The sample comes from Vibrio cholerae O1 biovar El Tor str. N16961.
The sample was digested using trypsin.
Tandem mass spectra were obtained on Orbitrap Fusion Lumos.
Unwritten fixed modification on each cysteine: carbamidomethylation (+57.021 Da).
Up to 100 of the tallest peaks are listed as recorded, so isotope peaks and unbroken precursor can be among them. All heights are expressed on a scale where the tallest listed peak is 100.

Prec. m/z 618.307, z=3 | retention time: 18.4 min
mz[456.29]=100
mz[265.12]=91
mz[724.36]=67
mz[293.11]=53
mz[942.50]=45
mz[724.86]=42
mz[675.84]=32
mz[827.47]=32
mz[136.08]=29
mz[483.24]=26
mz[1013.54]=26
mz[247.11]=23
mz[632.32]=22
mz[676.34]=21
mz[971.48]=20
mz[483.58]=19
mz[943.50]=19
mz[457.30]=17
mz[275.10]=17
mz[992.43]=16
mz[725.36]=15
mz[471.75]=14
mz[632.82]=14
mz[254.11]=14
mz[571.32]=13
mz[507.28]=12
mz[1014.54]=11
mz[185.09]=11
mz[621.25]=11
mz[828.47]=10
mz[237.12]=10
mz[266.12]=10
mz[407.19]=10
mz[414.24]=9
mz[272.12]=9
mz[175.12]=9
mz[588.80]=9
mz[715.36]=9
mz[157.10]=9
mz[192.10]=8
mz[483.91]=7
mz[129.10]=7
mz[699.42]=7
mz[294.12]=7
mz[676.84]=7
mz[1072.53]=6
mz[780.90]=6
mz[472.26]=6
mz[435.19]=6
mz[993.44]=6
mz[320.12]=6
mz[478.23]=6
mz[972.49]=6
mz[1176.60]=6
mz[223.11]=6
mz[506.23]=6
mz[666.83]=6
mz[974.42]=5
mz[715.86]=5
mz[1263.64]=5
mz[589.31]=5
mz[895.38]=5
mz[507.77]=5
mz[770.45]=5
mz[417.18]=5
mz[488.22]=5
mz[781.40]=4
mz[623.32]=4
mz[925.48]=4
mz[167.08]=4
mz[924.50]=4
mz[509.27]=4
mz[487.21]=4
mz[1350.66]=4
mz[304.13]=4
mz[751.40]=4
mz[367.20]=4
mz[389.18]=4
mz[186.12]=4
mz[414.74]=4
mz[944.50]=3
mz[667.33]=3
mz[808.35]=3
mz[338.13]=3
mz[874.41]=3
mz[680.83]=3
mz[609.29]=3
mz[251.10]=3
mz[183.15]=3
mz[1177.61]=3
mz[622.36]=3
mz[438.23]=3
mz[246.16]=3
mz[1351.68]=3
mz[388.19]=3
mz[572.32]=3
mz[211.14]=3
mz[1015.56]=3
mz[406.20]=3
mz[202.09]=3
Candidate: EYLPSSYAN[+0.9840]GAKDPIAR
P(correct): 0.99
Modifications: deamidation on N9
Chemical formula: C82H125N21O28
Monoisotopic mass: 1851.9003 Da
Intensity explained: 84%
Backbone bonds with an ion: 14 of 16
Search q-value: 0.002
From protein: Aldehyde-alcohol dehydrogenase (VC_2033, Q9KQG5)
Peak assignments: 136.08 Y immonium, 157.10 internal-PS-CO, 167.08 internal-PS-H2O, 175.12 y1, 183.15 internal-LP-CO, 185.09 internal-PS, 211.14 internal-LP, 223.11 internal-SY-CO, 246.16 y2, 251.10 internal-SY, 254.11 internal-PSS-H2O, 265.12 a2, 266.12 a2 isotope, 272.12 internal-PSS, 275.10 b2-H2O, 293.11 b2, 294.12 b2 isotope, 320.12 internal-SSY-H2O, 338.13 internal-SSY, 388.19 b3-H2O, 406.20 b3, 414.24 y8++, 414.74 y8++ isotope, 435.19 internal-PSSY, 456.29 y4, 457.30 y4 isotope, 471.75 y9++, 472.26 y9++ isotope, 483.24 y14+++, 483.58 y14+++ isotope, 483.91 y14+++ 2nd isotope, 506.23 internal-PSSYA, 507.28 y10++, 507.77 y10++ isotope, 571.32 y5, 572.32 y5 isotope, 588.80 y11++, 589.31 y11++ isotope, 621.25 internal-PSSYAN[+0.9840], 623.32 y12-H2O++, 632.32 y12++, 632.82 y12++ isotope, 666.83 y13-H2O++, 667.33 y13-H2O++ isotope, 675.84 y13++, 676.34 y13++ isotope, 676.84 y13++ 2nd isotope, 699.42 y6, 715.36 y14-H2O++, 715.86 y14-H2O++ isotope, 724.36 y14++, 724.86 y14++ isotope, 725.36 y14++ 2nd isotope, 770.45 y7, 780.90 y15++, 781.40 y15++ isotope, 827.47 y8, 828.47 y8 isotope, 924.50 y9-H2O, 925.48 y9-NH3, 942.50 y9, 943.50 y9 isotope, 944.50 y9 2nd isotope, 1013.54 y10, 1014.54 y10 isotope, 1176.60 y11, 1177.61 y11 isotope, 1263.64 y12, 1350.66 y13